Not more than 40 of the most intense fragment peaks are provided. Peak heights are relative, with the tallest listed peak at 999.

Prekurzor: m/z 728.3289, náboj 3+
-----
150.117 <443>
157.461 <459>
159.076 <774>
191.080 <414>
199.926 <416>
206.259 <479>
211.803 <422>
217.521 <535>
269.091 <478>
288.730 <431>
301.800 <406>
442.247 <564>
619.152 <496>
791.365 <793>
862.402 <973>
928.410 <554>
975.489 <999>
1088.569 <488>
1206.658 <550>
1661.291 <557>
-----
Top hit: DAYGSDIEEDIIADTSGHFK, 60%
Matched peaks: 159.08 a2, 791.37 y7, 862.40 y8, 975.49 y9, 1088.57 y10

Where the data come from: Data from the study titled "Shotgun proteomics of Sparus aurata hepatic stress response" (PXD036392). The sample analysed here came from Sparus aurata. Liver proteins extracted in urea/thiourea/CHAPS, cleaned up, SP3 digestion with Trypsin/LysC; 500 ng peptides on nanoLC (50 cm C18 EASY-Spray) coupled to Q Exactive, positive-mode DDA top-10 HCD, label-free. Enzymatic digestion was performed using trypsin. Instrument for these spectra: Q Exactive.